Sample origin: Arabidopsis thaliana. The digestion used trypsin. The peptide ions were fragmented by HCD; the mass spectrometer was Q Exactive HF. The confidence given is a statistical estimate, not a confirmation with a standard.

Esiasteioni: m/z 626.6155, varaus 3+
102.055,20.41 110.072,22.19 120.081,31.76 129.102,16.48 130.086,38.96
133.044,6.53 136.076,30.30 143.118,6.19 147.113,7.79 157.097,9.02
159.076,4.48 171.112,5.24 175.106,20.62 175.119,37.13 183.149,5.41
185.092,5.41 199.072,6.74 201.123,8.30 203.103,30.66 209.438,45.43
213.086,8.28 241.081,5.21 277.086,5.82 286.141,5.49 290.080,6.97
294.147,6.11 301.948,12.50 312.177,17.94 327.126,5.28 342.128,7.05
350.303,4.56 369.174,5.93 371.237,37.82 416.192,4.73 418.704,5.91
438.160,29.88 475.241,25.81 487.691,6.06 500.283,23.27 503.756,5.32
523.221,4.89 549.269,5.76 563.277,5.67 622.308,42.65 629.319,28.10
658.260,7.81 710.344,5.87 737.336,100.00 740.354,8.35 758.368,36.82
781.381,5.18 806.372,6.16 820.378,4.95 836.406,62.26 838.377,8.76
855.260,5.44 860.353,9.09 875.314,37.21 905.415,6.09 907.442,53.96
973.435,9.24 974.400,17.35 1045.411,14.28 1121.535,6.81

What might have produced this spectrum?
- TTGGSHGFDLM(+15.99)EEEPVR 0.99

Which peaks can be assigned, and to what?
immonium E = 102.055; immonium H = 110.072; immonium F = 120.081; a2 = 175.106; y1 = 175.119; b2-H2O = 185.092; b2 = 203.103; y3 = 371.237; y4 = 500.283; b6-H2O = 523.221; y5 = 629.319; y6-H2O = 740.354; y6 = 758.368; y15-CH4SO++ = 806.372; y15++ = 838.377; b9 = 860.353; b10 = 973.435
Probably co-isolated: C(+57.02)NYHNADVAVDFYHR (3+, m/z 627.61): y2 = 312.177; y3 = 475.241; y4 = 622.308; y5 = 737.336; y6 = 836.406; b7 = 875.314; y7 = 907.442; b9 = 1045.411; y9 = 1121.535